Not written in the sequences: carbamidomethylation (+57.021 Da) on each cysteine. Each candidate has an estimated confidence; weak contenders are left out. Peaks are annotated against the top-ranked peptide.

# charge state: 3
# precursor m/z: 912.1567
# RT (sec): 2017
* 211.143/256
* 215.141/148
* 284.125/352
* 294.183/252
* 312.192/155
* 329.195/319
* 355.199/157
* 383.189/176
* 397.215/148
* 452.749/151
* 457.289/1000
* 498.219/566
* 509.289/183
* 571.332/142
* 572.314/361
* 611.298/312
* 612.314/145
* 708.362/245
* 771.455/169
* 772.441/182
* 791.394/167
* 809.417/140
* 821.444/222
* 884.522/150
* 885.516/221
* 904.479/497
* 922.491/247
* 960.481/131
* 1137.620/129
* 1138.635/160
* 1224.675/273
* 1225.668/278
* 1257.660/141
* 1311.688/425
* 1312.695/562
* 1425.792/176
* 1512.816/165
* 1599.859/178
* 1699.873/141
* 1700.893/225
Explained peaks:
mz,ion
457.289,y4
498.219,int. PADVD
1312.695,y13 13C
904.479,b9-H2O
1311.688,y13
284.125,int. PAD
611.298,b6
1224.675,y12
211.143,b2
294.183,int. PLT-H2O
922.491,b9
708.362,b7
821.444,b8
771.455,y7
312.192,int. PLT
884.522,y8
215.141,int. LT
397.215,b4
571.332,y5
1699.873,y17
1137.620,y11
Putative IDs:
1) IPADVDPLTITSSLSSD[-18.0106]GVLTVNGPRK: tentative
2) IPADVDPLTITSSLSS[-18.0106]DGVLTVNGPRK: speculative
Source protein: Alpha-crystallin B chain (Cryab, P23927) | Location: 124-150 | Taxon: Mus musculus

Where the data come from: The sample was sourced from Mus musculus. The sample: strain: C57BL/6J; material: retina; extract: global proteome (no glycan enrichment). The proteins had been digested by trypsin. Setup: LTQ Orbitrap Velos, HCD.